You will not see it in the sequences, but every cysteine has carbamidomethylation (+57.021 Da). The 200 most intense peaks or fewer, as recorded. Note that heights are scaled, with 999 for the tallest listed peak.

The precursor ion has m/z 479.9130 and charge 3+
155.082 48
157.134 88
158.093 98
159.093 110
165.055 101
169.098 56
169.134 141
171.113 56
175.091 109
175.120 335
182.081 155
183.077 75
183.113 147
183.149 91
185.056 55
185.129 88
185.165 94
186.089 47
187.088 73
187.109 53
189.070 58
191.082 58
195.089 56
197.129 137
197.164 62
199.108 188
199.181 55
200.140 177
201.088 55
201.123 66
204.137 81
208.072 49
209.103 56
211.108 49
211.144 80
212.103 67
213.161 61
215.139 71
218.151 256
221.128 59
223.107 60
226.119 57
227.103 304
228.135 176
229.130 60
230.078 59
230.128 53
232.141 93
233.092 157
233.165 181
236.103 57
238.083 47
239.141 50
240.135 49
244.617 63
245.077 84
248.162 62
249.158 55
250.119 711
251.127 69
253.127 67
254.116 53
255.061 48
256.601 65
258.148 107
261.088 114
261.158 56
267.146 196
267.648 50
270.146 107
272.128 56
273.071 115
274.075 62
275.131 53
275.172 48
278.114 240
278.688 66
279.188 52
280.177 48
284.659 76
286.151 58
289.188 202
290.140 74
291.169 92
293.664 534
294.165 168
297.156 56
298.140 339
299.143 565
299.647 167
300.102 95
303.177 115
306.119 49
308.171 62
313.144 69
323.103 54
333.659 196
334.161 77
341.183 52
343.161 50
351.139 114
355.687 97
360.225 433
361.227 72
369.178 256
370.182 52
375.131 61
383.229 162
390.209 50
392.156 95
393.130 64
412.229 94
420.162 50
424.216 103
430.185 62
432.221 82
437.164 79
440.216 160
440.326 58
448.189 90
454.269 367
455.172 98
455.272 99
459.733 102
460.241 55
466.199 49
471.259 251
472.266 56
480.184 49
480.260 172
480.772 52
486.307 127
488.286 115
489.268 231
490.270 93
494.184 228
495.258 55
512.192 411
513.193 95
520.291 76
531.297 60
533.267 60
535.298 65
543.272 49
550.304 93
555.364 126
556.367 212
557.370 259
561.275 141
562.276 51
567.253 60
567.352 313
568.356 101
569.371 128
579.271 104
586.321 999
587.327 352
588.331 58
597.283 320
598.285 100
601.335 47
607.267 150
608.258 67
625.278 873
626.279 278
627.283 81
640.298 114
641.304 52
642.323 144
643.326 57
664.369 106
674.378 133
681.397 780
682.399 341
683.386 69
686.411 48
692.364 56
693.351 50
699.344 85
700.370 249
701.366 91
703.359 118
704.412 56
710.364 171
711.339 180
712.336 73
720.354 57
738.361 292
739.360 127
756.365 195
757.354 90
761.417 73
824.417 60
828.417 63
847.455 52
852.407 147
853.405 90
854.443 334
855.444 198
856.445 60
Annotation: 218.151 y2 +AK, 289.188 y3 +A, 360.225 y4 +A, 489.268 y5 +E, 586.321 y6 +P, 293.664 y6++, 700.370 y7 +N, 455.172 b3 +[Acetyl]-M[Oxidation]QH, 512.192 b4 +G, 256.601 b4++, 625.278 b5 +L, 313.144 b5++, 738.361 b6 +I, 852.407 b7 +N, 200.140 y2-H2O, 201.123 y2-NH3, 471.259 y5-H2O, 284.659 y6-H2O++, 254.116 b2-CH4SO, 300.102 b2-H2O, 437.164 b3-H2O, 494.184 b4-H2O, 607.267 b5-H2O, 720.354 b6-H2O, 597.283 a5, 710.364 a6, 298.140 internal PEA, 308.171 internal HGL, 343.161 internal EAAA, 369.178 internal PEAA, 440.216 internal PEAAA, 294.165 y6++ iso1, 361.227 y4 iso1, 370.182 internal PEAA iso1, 472.266 y5-H2O iso1, 490.270 y5 iso1, 513.193 b4 iso1, 587.327 y6 iso1, 588.331 y6 iso2, 598.285 a5 iso1, 626.279 b5 iso1, 627.283 b5 iso2, 739.360 b6 iso1, 853.405 b7 iso1
First choice: [Acetyl]-M[Oxidation]QHGLINPEAAAK (75%); or [Acetyl]-MQH[Oxidation]GLINPEAAAK (10%)
Too few site-determining ions to place the modification firmly.
From protein: Sex-specific storage-protein 2 (SP2, P20613)
Location: 184-196

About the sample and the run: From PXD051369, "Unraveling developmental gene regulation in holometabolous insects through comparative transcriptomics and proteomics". The sample derives from Bombyx mori. The sample: material: whole animal; time: pupa, day 3 post-pupation; stage: pupa. Proteins were subjected to digestion with trypsin. Fragmentation by HCD; spectra measured on Orbitrap Exploris 480.